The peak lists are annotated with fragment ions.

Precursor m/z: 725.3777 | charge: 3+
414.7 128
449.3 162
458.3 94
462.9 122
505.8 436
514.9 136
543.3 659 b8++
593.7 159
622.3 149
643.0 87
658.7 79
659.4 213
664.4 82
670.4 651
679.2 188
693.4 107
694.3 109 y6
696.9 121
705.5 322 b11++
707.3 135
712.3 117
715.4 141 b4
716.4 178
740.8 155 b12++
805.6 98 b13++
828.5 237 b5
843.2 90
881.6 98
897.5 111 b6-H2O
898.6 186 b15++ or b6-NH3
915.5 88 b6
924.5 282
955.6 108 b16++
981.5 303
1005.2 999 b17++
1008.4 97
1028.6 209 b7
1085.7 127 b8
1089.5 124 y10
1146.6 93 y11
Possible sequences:
- (tmt)-EEQVISLGPQVAEGENVF, 90%
Error: +0.3 ppm | Matched intensity: 47% | Bond coverage: 10 of 17 | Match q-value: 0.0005 | Precursor neutral mass: 2173.111 Da

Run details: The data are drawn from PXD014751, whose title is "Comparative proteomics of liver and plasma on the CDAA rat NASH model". Sample species: Rattus norvegicus. Digested with trypsin. Which instrument and fragmentation? Orbitrap Fusion Lumos and CID. Fragment tolerance: 0.5 m/z.